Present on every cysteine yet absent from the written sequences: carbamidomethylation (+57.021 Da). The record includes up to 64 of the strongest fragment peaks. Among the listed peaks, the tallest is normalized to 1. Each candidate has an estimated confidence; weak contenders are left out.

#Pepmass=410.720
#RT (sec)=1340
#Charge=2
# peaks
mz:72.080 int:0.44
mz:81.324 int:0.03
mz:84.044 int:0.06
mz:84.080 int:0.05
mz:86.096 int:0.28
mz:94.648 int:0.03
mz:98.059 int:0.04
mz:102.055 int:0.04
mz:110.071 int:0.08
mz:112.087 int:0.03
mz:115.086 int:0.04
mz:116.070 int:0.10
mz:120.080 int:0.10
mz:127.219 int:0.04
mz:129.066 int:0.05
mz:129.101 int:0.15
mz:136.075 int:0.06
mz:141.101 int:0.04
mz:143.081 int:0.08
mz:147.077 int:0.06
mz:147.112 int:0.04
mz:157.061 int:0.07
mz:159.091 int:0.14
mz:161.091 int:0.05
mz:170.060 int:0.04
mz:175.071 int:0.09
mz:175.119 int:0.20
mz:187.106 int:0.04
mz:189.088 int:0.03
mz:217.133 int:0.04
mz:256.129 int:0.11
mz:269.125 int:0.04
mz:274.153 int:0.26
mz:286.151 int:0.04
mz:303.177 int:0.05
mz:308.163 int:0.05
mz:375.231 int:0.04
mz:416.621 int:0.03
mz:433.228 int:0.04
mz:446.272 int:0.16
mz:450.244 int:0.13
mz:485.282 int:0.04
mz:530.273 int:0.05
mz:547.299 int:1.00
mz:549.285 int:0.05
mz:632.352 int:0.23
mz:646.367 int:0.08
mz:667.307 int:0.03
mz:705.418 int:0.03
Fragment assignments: imm. V 72.080 | imm. Q-NH3 84.044 | imm. R-NH3 112.087 | imm. F 120.080 | a2 147.077 | b2-H2O 157.061 | b2 175.071 | y1 175.119 | int(SV) 187.106 | b3-H2O 256.129 | y4 2+ 274.153 | y2-NH3 286.151 | y2 303.177 | y3 450.244 | y4-NH3 530.273 | y4 547.299 | y5 646.367
Proposed sequence: SSVPFQR [99%]
Monoisotopic mass: 819.4239 Da
Backbone bonds with an ion: 5 of 6
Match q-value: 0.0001
From protein: Cell-cycle-control protein (Translation regulation), putative (TGME49_320430, A0A125YY09)
Species: Toxoplasma gondii
Observed mass: 819.425 Da
Stretches of unproven order: none

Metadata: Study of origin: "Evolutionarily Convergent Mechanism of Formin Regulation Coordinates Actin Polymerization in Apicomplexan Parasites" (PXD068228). The sample analysed here came from Toxoplasma gondii ME49. Sample details: strain: ME49; extract: in-gel tryptic digest. Proteolytic enzyme: trypsin. Analysis was carried out on Orbitrap Eclipse.